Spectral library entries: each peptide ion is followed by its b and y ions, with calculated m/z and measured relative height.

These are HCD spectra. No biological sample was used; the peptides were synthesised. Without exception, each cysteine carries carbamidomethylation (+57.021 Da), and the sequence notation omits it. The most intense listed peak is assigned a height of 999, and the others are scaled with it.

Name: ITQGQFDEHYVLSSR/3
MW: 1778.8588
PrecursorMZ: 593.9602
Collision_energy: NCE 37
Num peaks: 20
175.119 233 y1
215.139 232 b2
262.151 143 y2
349.183 502 y3
431.233 307 y7++
462.267 719 y4
495.754 91 y8++
553.267 175 y9++
561.336 853 y5
626.801 281 y10++
690.831 33 y11++
719.341 269 y12++
724.399 999 y6
833.895 32 y14++
861.458 463 y7
990.500 285 y8
1105.527 317 y9
1252.596 246 y10
1380.654 30 y11
1437.676 100 y12

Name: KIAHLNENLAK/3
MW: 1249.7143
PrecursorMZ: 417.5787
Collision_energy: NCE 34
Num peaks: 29
147.113 999 y1
218.150 714 y2
225.645 126 b4++
242.186 31 b2
282.187 33 b5++
313.223 70 b3
331.234 196 y3
339.208 104 b6++
344.685 7 y6++
401.227 8 y7++
403.730 201 b7++
445.277 200 y4
450.282 497 b4
460.751 372 b8++
469.756 594 y8++
505.275 239 y9++
517.293 35 b9++
552.812 9 b10++
561.817 133 y10++
563.366 66 b5
574.320 158 y5
677.409 25 b6
688.362 407 y6
801.446 294 y7
806.452 61 b7
920.495 159 b8
938.505 57 y8
1009.543 15 y9
1033.579 11 b9

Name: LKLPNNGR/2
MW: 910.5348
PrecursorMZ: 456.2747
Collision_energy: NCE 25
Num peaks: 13
175.119 11 y1
232.140 4 y2
242.186 374 b2
279.143 30 y5++
335.685 92 y6++
346.183 4 y3
355.270 265 b3
399.733 150 y7++
452.323 2 b4
460.226 17 y4
557.279 999 y5
670.363 683 y6
798.458 12 y7

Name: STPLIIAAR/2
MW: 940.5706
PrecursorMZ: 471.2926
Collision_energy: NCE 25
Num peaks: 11
175.119 28 y1
189.087 81 b2
246.156 14 y2
317.193 37 y3
377.253 999 y7++
399.224 24 b4
430.277 123 y4
512.308 11 b5
543.361 213 y5
656.445 66 y6
753.498 272 y7

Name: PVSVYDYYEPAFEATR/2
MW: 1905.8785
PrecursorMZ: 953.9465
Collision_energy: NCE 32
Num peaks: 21
175.119 124 y1
197.128 467 b2
276.167 32 y2
284.160 700 b3
347.204 129 y3
383.229 195 b4
476.246 72 y4
546.292 57 b5
623.315 51 y5
661.319 160 b6
694.352 35 y6
791.405 999 y7
824.383 45 b7
920.447 368 y8
1083.510 518 y9
1246.574 505 y10
1361.601 504 y11
1524.664 660 y12
1623.733 140 y13
1710.765 278 y14
1809.833 34 y15

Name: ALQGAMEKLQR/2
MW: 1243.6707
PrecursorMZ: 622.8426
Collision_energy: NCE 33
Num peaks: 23
175.119 132 y1
185.128 206 b2
303.178 102 y2
313.187 93 b3
337.203 6 y5++
370.208 60 b4
402.723 28 y6++
416.262 142 y3
438.242 47 y7++
441.246 40 b5
466.753 155 y8++
530.782 399 y9++
544.357 210 y4
572.286 14 b6
587.324 180 y10++
673.399 214 y5
701.329 9 b7
804.440 353 y6
875.477 196 y7
932.498 999 y8
942.508 17 b9
1060.557 360 y9
1070.566 16 b10

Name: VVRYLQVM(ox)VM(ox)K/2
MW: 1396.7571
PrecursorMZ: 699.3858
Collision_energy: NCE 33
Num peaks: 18
147.113 871 y1
294.148 999 y2
355.245 168 b3
380.229 175 b6++
393.217 291 y3
429.763 387 b7++
503.281 667 b8++
518.309 108 b4
540.252 135 y4
552.815 90 b9++
631.393 332 b5
649.852 94 y10++
759.451 858 b6
858.520 973 b7
880.463 90 y7
1005.555 651 b8
1043.526 129 y8
1104.623 489 b9

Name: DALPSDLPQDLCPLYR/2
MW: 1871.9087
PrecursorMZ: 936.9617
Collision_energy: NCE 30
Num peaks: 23
175.119 36 y1
187.071 91 b2
300.155 48 b3
338.182 24 y2
484.240 4 b5
548.319 161 y4
581.290 144 y9++
599.267 56 b6
637.832 34 y10++
708.350 113 y5
712.351 54 b7
787.388 427 y13++
821.434 101 y6
843.930 54 y14++
936.461 110 y7
937.463 30 b9
1064.519 45 y8
1161.572 999 y9
1165.573 5 b11
1274.656 101 y10
1389.683 52 y11
1476.715 50 y12
1573.768 186 y13

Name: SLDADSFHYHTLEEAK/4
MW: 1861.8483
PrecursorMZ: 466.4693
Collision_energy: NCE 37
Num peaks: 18
147.113 817 y1
201.123 495 b2
218.150 999 y2
347.193 207 y3
414.217 61 y7++
476.235 299 y4
495.748 70 y8++
564.278 392 y9++
589.319 245 y5
637.812 77 y10++
681.328 243 y11++
690.367 411 y6
694.318 70 b12++
738.841 205 y12++
823.360 77 b14++
827.426 398 y7
990.489 296 y8
1127.548 82 y9

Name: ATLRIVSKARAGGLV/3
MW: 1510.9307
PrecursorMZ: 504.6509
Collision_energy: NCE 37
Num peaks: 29
118.086 395 y1
173.092 50 b2
221.642 24 b4++
231.170 40 y2
278.184 8 b5++
327.719 6 b6++
386.245 23 y8++
429.761 12 y9++
442.277 149 b4
470.801 14 b9++
548.851 51 b10++
555.361 159 b5
572.352 42 y6
584.370 17 b11++
612.880 41 b12++
613.888 19 y12++
641.391 999 b13++
643.389 219 y7
654.430 95 b6
670.430 186 y13++
697.933 423 b14++
720.954 160 y14++
741.462 80 b7
771.484 52 y8
858.516 128 y9
869.557 14 b8
940.594 8 b9
957.584 14 y10
1070.668 11 y11

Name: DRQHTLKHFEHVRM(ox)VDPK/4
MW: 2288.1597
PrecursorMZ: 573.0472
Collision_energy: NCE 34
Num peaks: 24
147.113 237 y1
244.166 999 y2
272.135 11 b2
319.654 39 b5++
400.194 16 b3
440.243 37 b7++
458.261 11 y4
508.773 49 b8++
537.253 45 b4
562.297 18 b13+++
582.307 56 b9++
611.309 20 b14+++
638.300 51 b5
644.332 109 b15+++
646.828 44 b10++
673.351 38 y16+++
682.674 670 b16+++
705.851 27 y11++
715.358 50 b11++
751.385 81 b6
764.892 20 b12++
842.943 18 b13++
879.480 162 b7
1016.538 18 b8

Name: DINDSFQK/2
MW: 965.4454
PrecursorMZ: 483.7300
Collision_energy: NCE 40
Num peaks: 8
147.113 999 y1
229.118 239 b2
255.140 471 y4++
275.171 363 y2
422.240 227 y3
509.272 298 y4
624.299 225 y5
738.342 443 y6

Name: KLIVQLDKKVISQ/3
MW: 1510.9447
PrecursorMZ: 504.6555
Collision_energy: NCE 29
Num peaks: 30
147.076 665 y1
234.108 585 y2
242.186 85 b2
291.702 44 b5++
347.193 58 y3
348.244 7 b6++
351.729 120 y6++
355.270 105 b3
409.243 33 y7++
446.261 17 y4
454.339 159 b4
465.785 44 y8++
529.814 137 y9++
533.853 94 b9++
574.356 130 y5
579.348 331 y10++
582.397 111 b5
583.387 187 b10++
635.890 951 y11++
639.929 253 b11++
683.445 315 b12++
692.432 999 y12++
695.481 33 b6
702.451 95 y6
810.508 86 b7
817.478 147 y7
930.562 96 y8
938.603 37 b8
1058.620 50 y9
1157.689 31 y10